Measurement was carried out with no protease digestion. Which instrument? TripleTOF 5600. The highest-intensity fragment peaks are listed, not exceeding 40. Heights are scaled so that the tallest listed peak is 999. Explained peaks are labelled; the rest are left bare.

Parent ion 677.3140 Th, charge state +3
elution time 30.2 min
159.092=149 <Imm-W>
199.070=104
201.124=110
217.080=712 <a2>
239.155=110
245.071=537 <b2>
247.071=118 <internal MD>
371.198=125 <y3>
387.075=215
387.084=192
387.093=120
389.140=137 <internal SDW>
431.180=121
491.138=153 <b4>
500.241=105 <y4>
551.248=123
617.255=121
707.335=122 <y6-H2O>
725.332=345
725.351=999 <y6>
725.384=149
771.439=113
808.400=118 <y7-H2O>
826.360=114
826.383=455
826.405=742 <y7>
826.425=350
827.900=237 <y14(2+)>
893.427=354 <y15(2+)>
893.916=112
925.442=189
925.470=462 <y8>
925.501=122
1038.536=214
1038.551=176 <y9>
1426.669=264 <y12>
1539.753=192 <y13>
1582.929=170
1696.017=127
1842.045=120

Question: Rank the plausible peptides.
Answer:
* DEMDLSDWLVTPQESHK - confident

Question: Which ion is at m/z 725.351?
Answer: What appears at m/z 725.351 is y6, namely the last 6 residues (PQESHK), charge 1+.